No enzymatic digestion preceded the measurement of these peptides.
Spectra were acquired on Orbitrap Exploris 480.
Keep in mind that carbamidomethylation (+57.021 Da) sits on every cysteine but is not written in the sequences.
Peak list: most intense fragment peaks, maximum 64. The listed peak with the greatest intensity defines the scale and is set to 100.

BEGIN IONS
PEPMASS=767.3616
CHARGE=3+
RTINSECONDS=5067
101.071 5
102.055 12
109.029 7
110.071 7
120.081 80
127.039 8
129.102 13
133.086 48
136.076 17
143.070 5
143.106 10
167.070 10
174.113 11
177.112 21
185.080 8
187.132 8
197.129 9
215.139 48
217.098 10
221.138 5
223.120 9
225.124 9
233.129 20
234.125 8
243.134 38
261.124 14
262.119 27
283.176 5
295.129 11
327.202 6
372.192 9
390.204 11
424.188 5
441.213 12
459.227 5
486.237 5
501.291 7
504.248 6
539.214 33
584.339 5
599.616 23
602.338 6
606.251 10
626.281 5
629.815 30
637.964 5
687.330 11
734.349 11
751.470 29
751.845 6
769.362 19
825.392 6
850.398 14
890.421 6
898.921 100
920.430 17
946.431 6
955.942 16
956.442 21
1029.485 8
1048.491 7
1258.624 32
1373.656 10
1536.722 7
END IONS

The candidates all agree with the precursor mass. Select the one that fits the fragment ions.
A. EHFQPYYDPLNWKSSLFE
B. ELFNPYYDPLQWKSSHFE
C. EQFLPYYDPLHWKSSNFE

Answer: B
How many b and y ions does each candidate match? 1 for A, 17 for B and 1 for C.

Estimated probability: 99%
Explained peaks: 295.129 -> y2, 606.251 -> y5, 734.349 -> y6, 920.430 -> y7, 1048.491 -> y8, 1258.624 -> y10, 629.815 -> y10++, 1373.656 -> y11, 687.330 -> y11++, 1536.722 -> y12, 850.398 -> y13++, 898.921 -> y14++, 955.942 -> y15++, 1029.485 -> y16++, 243.134 -> b2, 390.204 -> b3, 504.248 -> b4, 225.124 -> b2-H2O, 372.192 -> b3-H2O, 486.237 -> b4-H2O, 102.055 -> a1, 215.139 -> a2, 233.129 -> PY-CO internal, 234.125 -> FN-CO internal, 261.124 -> PY internal, 262.119 -> FN internal, 424.188 -> PYY internal, 539.214 -> PYYD internal, 101.071 -> imm. Q, 110.071 -> imm. H, 120.081 -> imm. F, 136.076 -> imm. Y, 956.442 -> y15++ isotope